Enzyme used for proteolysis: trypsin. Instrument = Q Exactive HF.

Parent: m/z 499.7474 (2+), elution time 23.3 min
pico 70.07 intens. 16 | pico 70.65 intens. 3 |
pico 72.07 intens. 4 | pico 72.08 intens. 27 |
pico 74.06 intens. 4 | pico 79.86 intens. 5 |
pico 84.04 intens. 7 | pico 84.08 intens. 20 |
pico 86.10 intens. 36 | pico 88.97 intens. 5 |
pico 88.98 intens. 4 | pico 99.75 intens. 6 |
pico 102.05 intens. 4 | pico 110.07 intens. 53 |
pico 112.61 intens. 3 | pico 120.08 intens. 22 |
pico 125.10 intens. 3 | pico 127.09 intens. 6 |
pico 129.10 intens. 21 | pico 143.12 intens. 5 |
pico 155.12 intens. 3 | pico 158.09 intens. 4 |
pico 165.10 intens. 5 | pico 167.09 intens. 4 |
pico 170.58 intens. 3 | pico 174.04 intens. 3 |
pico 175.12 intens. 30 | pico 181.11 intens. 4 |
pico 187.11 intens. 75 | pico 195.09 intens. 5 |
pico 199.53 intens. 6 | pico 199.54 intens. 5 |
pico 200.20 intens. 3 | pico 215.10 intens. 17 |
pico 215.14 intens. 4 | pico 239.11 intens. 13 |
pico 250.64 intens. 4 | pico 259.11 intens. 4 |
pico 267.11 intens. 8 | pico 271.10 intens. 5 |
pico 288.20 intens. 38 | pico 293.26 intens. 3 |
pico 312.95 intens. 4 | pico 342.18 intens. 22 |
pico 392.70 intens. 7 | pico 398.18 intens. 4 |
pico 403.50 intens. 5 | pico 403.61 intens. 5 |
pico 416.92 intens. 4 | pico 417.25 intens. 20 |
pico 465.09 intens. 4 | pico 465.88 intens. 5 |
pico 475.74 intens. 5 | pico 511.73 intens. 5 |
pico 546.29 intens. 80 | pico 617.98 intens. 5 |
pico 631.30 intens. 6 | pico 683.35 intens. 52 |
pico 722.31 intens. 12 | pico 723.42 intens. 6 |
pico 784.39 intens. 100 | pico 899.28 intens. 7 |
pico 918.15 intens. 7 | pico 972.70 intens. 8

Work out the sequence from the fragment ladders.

The neutral mass of the precursor (m/z 499.7474, 2+) is 997.480 Da.

y ladder (C-terminus first), start = water + proton (19.018):
y1 175.12: +156.10 = R
y2 288.20: +113.08 = L/I
y3 417.25: +129.05 = E
y4 546.29: +129.04 = E
y5 683.35: +137.06 = H
y6 784.39: +101.04 = T
Subtracting the last y ion from MH+: 214.10 = perhaps D + V (order unknown)

Result: {214.10}THEELR, incomplete where a mass is shown. Any L could be I.

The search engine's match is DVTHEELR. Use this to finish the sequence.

DV weighs 214.095, for the gap of 214.10.
The peptide's calculated mass is 997.483 Da.

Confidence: 99%
Fragment ions:
- y6, 784.39
- y4, 546.29
- a2, 187.11
- immonium H, 110.07
- y5, 683.35
- y2, 288.20
- immonium L/I, 86.10
- y1, 175.12
- immonium V, 72.08
- y5++, 342.18
- y3, 417.25
- b2, 215.10
- int TH, 239.11
- int HE, 267.11
- immonium E-H2O, 84.04
- y6++, 392.70
- immonium T, 74.06
- y1-NH3, 158.09
- immonium E, 102.05